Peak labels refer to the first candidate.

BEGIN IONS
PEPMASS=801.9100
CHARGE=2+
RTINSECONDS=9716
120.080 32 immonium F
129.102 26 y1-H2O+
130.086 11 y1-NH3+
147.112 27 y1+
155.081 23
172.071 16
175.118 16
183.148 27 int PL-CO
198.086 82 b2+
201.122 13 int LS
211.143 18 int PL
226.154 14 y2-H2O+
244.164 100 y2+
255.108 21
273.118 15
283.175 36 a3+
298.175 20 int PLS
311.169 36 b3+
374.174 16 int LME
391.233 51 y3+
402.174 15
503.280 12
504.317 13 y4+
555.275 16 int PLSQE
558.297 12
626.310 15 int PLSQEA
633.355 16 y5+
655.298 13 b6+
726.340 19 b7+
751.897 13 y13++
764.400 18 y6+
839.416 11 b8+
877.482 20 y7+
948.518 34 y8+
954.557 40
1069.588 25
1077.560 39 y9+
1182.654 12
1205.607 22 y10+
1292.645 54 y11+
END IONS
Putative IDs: {"[Carbamyl]-GPLSQEALMELFPK": "secure"}
Precursor error: -4.3 ppm; Intensity explained: 80%; Source protein: Small subunit processome component 20 homolog (UTP20, O75691); Organism: Homo sapiens; Precursor neutral mass: 1601.805 Da

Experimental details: organism=Homo sapiens. Enzyme used for proteolysis: trypsin. The peptide ions were fragmented by HCD.